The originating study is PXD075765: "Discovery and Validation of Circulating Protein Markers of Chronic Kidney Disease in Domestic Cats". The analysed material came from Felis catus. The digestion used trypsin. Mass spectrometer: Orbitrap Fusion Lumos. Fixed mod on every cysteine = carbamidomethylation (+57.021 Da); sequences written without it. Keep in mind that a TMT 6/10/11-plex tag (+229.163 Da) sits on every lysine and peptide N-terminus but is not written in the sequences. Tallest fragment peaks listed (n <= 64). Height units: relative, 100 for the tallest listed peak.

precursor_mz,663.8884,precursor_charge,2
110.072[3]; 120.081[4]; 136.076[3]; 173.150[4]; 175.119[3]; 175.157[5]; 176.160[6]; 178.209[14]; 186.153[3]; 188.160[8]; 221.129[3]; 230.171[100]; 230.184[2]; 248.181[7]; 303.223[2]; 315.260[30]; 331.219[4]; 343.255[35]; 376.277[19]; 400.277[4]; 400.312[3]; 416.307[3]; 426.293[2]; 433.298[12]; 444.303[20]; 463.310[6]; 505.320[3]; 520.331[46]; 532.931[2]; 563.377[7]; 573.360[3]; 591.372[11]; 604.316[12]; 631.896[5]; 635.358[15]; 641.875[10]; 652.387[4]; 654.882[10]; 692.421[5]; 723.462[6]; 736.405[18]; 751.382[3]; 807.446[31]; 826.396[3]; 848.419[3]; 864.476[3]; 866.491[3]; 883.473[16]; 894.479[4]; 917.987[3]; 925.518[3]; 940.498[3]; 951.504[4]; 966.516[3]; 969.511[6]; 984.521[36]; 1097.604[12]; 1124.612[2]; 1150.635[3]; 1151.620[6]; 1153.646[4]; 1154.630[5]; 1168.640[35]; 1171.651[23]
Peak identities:
376.277,y1 +K
433.298,y2 +G
520.331,y3 +S
635.358,y4 +D
736.405,y5 +T
883.473,y6 +F
984.521,y7 +T
343.255,b1 +I
444.303,b2 +T
591.372,b3 +F
692.421,b4 +T
807.446,b5 +D
894.479,b6 +S
951.504,b7 +G
966.516,y7-H2O
426.293,b2-H2O
573.360,b3-H2O
315.260,a1
416.307,a2
563.377,a3
654.882,prec-H2O++
120.081,imm F
230.171,cleaved tag
Top candidate: ITFTDSGK [near certain, 99%]
Chemical formula: C54[13C]8H101N11[15N]2O18 | Calculated mass: 1325.7597 Da | Precursor error: +1.9 ppm | Matched intensity: 64% | Precursor neutral mass: 1325.762 Da | Residues the ladder does not order: none